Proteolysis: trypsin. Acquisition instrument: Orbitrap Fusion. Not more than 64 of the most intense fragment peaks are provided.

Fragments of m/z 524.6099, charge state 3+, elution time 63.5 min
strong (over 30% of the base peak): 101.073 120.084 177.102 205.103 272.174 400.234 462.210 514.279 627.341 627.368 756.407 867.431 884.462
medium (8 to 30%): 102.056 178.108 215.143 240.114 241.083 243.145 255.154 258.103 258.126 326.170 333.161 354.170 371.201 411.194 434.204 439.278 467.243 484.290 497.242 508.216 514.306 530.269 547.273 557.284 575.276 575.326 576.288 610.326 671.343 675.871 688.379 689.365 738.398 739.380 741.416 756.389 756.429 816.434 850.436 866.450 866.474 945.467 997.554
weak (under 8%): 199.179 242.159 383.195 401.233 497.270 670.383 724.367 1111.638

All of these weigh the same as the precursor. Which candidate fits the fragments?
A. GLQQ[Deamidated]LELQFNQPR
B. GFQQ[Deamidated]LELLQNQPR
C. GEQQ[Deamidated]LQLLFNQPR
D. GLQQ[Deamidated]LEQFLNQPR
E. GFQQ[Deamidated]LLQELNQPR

It is E, GFQQ[Deamidated]LLQELNQPR. Matching the b and y ions to the spectrum gives 3 for A, 6 for B, 3 for C, 5 for D and 12 for E.

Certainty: 95%
Lower-ranked matches: GFQ[Deamidated]QLLQELNQPR [5%]
Assignments (best match):
- y4, 514.279
- y5, 627.368
- y6, 756.407
- y7, 884.462
- y2, 272.174
- a2, 177.102
- y7-NH3, 867.431
- imm. Q, 101.073
- b2, 205.103
- b4, 462.210
- y3, 400.234
- imm. F, 120.084
- b5, 575.276
- y5-NH3, 610.326
- y4-NH3, 497.242
- b7, 816.434
- b3, 333.161
- b5-H2O, 557.284
- imm. E, 102.056
- b6, 688.379
- b8, 945.467
- y8, 997.554
- y6-NH3, 739.380
- y6-H2O, 738.398
- y7-H2O, 866.450
- y11-NH3²⁺, 675.871
- b6-NH3, 671.343